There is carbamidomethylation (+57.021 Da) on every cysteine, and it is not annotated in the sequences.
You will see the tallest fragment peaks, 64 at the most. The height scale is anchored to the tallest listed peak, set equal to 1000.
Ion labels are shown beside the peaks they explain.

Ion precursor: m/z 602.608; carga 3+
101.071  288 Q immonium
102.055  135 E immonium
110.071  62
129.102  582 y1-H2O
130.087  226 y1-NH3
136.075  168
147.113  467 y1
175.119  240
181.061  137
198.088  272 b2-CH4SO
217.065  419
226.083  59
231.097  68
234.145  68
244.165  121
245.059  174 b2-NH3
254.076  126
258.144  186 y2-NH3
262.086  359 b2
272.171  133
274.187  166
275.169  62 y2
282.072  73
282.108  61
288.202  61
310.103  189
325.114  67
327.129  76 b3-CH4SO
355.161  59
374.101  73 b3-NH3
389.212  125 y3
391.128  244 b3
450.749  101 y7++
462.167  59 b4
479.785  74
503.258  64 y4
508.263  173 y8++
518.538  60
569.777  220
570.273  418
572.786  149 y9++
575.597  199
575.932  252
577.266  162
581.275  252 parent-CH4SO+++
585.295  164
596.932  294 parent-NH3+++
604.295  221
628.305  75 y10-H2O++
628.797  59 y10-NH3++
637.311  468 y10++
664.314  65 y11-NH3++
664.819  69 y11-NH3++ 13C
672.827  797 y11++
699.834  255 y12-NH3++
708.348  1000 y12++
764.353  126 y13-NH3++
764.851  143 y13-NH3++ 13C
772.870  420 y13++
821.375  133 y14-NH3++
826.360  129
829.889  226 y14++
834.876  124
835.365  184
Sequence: M(ox)NEAAEEDRQLNNQK, probability 0.99
Elemental formula: C70H116N24O30S
Theoretical neutral mass: 1804.8010 Da
Cleavages seen: 12 of 14
Species: Homo sapiens
Order taken from the database: R9-L11

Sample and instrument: Taxonomy: Homo sapiens. Sample conditions: strain: primary erythroid progenitor (CFU-E) cells; material: whole cell lysate; clinical group: healthy donor; treatment: unstimulated, growth factor deprived; method: label-free LC-MS/MS, Q Exactive. Proteolysis was carried out with trypsin. The method of fragmentation was HCD.